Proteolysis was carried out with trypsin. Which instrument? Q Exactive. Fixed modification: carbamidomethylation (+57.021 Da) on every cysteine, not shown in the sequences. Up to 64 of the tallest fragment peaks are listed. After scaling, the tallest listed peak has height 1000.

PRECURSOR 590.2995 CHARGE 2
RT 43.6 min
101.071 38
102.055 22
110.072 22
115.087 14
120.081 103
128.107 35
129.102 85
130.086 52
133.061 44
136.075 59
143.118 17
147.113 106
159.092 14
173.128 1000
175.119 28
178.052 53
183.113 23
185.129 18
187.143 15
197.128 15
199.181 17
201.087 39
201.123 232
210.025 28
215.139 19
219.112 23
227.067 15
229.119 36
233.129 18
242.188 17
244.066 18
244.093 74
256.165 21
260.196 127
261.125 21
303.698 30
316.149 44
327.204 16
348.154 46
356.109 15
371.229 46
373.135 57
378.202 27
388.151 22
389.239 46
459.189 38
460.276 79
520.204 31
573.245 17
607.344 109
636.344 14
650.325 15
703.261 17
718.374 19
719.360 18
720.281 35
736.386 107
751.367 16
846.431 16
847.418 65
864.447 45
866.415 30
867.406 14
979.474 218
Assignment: SLDQEFAELK - firm, 99%
Error: +2.1 ppm
Intensity explained: 79%
Cleavages seen: 8 of 9
Order not shown by the fragments: S1-L2
Identified fragments:
- 101.07: imm(Q)
- 102.06: imm(E)
- 120.08: imm(F)
- 129.10: y1-18
- 130.09: y1-17
- 147.11: y1
- 173.13: a2
- 183.11: b2-18
- 201.09: internal AE
- 201.12: b2
- 219.11: internal FA
- 229.12: internal LD
- 242.19: y2-18
- 244.09: internal DQ
- 260.20: y2
- 316.15: b3
- 348.15: internal EFA
- 371.23: y3-18
- 373.14: internal DQE
- 389.24: y3
- 460.28: y4
- 520.20: internal DQEF
- 573.25: b5
- 607.34: y5
- 718.37: y6-18
- 719.36: y6-17
- 736.39: y6
- 846.43: y7-18
- 847.42: y7-17
- 864.45: y7
- 979.47: y8